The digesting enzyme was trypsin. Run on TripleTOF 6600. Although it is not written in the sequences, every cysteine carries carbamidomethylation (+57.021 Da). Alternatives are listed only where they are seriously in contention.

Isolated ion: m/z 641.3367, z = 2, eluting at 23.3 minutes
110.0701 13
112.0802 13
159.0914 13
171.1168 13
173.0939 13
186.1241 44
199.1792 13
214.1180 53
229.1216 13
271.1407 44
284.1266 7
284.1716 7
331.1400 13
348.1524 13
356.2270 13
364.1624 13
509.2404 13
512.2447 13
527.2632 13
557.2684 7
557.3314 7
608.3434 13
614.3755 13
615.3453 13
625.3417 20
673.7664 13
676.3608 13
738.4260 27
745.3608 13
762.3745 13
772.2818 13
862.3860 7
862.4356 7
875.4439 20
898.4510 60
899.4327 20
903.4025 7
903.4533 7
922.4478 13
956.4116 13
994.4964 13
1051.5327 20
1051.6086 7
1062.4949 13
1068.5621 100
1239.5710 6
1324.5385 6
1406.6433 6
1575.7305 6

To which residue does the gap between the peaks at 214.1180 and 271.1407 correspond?
The separation is 57.0227, consistent with glycine (G) at residue mass 57.0215.

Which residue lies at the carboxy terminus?
Lysine, symbol K.

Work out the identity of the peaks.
{"Imm-H": 110.0701, "a2": 186.1241, "b2": 214.1180, "b3": 271.1407, "y2": 284.1716, "y5": 625.3417, "y6": 738.4260, "y7": 898.4510, "y9-NH3": 1051.5327, "y9": 1068.5621}

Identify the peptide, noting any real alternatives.
1. NVGICLINNHK: 0.90

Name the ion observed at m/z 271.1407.
The peak at m/z 271.1407 comes from b3, that is, the first 3 residues (NVG), charge 1+.

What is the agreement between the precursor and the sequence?
Referenced to the computed m/z of 641.3402, the error is -5.5 ppm.

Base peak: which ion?
m/z 1068.5621 is due to y9, that is, the last 9 residues (GICLINNHK), charge 1+.

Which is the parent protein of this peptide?
Nudix hydrolase 26, chloroplastic (LOC101491969, A0A1S2XXJ9), residues 52 to 62.